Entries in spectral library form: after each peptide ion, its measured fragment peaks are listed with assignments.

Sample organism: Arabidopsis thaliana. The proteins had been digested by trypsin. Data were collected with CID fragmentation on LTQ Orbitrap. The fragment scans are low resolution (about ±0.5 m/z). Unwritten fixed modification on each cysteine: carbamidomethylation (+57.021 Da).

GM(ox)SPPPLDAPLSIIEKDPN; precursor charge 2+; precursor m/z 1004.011
345.16|0.04 y3
423.10|0.03
473.31|0.13 y4
486.30|0.08 b5
520.36|0.13
584.19|0.03 y5-H2O
602.26|0.08 y5
678.36|0.04 b7-H2O
686.44|0.06
695.54|0.05
696.43|0.03
715.40|0.15 y6
729.42|0.03
744.06|0.19
775.27|0.03
787.45|0.06
793.48|0.14 b8-H2O
801.56|0.03
810.06|0.07 y15^2
811.27|0.19 b8
849.82|0.19
852.54|0.03
857.29|0.04
858.53|1.00 y16^2
864.31|0.05 b9-H2O
880.51|0.20 b17-H2O^2
882.42|0.09 b9
884.34|0.04
889.50|0.49 b17^2
893.29|0.18
896.71|0.05
915.43|0.06 y8
938.02|0.08 b18^2
986.43|0.23
988.81|0.03
995.62|0.12
1074.36|0.03
1092.82|0.03
1114.71|0.02
1125.56|0.23 y10
1179.60|0.10 b12
1196.65|0.50 y11
1243.62|0.04
1256.75|0.03
1274.47|0.11
1292.70|0.15 b13
1311.71|0.05 y12
1387.48|0.04
1389.66|0.03
1405.67|0.13 b14
1468.98|0.04
1486.78|0.08
1516.70|0.09 b15-H2O
1522.07|0.07
1534.63|0.13
1535.62|0.03
1555.66|0.03
1573.77|0.06
1618.96|0.08 y15
1662.78|0.08 b16
1715.87|0.04 y16
1759.61|0.05
1777.92|0.55 b17
1779.03|0.08 b17+i
Reliability: 0.99